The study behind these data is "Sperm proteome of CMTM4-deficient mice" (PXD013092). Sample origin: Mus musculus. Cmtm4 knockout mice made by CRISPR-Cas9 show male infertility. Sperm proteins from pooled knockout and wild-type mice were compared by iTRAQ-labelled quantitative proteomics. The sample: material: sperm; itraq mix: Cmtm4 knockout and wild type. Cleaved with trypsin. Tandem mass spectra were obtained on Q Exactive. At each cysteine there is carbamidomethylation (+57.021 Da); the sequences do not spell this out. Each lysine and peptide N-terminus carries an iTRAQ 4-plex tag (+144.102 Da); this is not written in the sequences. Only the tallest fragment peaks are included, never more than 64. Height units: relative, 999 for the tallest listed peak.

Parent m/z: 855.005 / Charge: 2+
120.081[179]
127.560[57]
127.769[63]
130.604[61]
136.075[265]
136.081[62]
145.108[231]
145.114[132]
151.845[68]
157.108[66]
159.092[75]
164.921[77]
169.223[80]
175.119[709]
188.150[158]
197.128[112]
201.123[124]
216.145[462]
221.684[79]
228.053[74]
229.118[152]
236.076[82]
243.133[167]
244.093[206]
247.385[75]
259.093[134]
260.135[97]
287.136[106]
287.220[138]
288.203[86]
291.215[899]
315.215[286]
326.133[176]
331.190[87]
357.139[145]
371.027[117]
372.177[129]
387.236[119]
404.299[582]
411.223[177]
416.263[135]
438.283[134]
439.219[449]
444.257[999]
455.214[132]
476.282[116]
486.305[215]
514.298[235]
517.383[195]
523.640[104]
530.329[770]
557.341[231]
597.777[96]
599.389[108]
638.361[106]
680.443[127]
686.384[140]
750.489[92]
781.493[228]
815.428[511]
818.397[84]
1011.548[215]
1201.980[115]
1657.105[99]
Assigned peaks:
m/z 291.22: y1 +K
m/z 404.30: y2 +I
m/z 517.38: y3 +I
m/z 680.44: y4 +Y
m/z 781.49: y5 +T
m/z 216.15: b1 +A
m/z 315.22: b2 +V
m/z 444.26: b3 +E
m/z 557.34: b4 +I
m/z 686.38: b5 +E
m/z 815.43: b6 +E
m/z 1011.55: b8-H2O
m/z 188.15: a1
m/z 287.22: a2
m/z 416.26: a3
m/z 201.12: int VE-CO
m/z 229.12: int VE
m/z 243.13: int EI
m/z 259.09: int EE
m/z 372.18: int EIE
m/z 136.08: immonium Y
m/z 145.11: cleaved tag
Best match: AVEIEELTYIIK (prob. 99%)
Modifications: only the fixed ones
Intensity explained: 51%
Backbone bonds with an ion: 11 of 11
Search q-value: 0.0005
Neutral mass: 1707.995 Da
Residues the ladder does not order: none